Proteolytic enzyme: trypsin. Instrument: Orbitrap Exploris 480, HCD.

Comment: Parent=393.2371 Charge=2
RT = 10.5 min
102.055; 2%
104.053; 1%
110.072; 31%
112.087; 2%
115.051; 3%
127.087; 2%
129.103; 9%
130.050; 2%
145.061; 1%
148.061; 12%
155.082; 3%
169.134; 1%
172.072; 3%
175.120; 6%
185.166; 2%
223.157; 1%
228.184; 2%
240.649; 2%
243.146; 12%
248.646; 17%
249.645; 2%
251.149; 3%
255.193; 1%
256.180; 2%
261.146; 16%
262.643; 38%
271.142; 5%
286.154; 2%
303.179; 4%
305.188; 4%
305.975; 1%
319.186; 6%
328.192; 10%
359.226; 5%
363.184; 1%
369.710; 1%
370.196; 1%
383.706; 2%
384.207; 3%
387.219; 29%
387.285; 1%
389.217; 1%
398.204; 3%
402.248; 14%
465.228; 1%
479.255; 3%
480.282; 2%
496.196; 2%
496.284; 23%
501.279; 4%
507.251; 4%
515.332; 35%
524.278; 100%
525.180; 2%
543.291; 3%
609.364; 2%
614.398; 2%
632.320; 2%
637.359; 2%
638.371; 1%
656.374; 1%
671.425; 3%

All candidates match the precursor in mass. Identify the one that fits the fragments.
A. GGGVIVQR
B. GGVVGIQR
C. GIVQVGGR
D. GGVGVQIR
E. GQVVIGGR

GGGVIVQR, option A. The counts of b and y ions that match are 9 for A, 4 for B, 1 for C, 5 for D and 2 for E.

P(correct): 99%
What each peak is: 175.120 -> y1; 303.179 -> y2; 402.248 -> y3; 515.332 -> y4; 614.398 -> y5; 671.425 -> y6; 115.051 -> b2; 172.072 -> b3; 271.142 -> b4; 286.154 -> y2-NH3; 243.146 -> a4; 112.087 -> imm. R-NH3